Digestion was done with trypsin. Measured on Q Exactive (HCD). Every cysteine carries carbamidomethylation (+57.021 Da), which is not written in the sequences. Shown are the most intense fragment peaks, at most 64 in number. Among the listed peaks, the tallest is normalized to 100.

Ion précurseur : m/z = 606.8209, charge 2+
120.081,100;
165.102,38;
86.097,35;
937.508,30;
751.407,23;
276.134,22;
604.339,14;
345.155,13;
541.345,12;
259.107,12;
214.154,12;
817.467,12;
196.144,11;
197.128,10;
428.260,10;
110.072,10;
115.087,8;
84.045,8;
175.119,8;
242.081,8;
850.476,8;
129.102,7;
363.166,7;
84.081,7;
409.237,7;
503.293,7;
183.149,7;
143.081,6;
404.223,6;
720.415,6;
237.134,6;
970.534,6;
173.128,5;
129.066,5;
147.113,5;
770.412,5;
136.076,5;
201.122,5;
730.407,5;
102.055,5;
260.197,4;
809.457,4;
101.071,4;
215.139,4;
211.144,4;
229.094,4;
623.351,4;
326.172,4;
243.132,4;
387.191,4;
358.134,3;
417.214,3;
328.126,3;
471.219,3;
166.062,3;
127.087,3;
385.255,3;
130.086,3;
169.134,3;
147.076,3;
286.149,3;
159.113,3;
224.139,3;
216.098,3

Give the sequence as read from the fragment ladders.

The precursor has m/z 606.8209 and charge 2+, which gives a neutral mass of 1211.627 Da.

y ladder (C-terminus first), start = water + proton (19.018):
y1 147.076: +128.058 = Q
y3 404.223: +257.147 = a gap that may be E + K, or R + T (this step gives no order)
y4 503.293: +99.070 = V
y5 604.339: +101.046 = T
y6 751.407: +147.068 = F
y7 850.476: +99.069 = V
y8 937.508: +87.032 = S
Whole peptide (MH+) minus the last y ion: 275.13 = a gap that may be F + Q, or K + M(+15.99) (this step gives no order)

b series, reading in from the N-terminus, initial value a proton (1.007):
b2 276.134: +275.127 = a gap that may be F + Q, or K + M(+15.99) (this step gives no order)
b3 363.166: +87.032 = S

These steps get as far as [gap 275.127]SVFTV[gap 257.147]Q, leaving the gaps open.

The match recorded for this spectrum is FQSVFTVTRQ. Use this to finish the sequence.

FQ weighs 275.127, for the gap of 275.127.
TR weighs 257.149, for the gap of 257.147.
The peptide's calculated mass is 1211.630 Da.

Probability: 0.99
Annotation:
ion	m/z
Q-NH3 immonium	84.045
Q immonium	101.071
F immonium	120.081
y1-H2O	129.066
y1	147.076
internal TV-CO	173.128
internal TV	201.122
internal QS	216.098
b2-NH3	259.107
b2	276.134
y2-NH3	286.149
b3-H2O	345.155
b3	363.166
y3	404.223
y4	503.293
y5	604.339
y6	751.407
y7	850.476
y8	937.508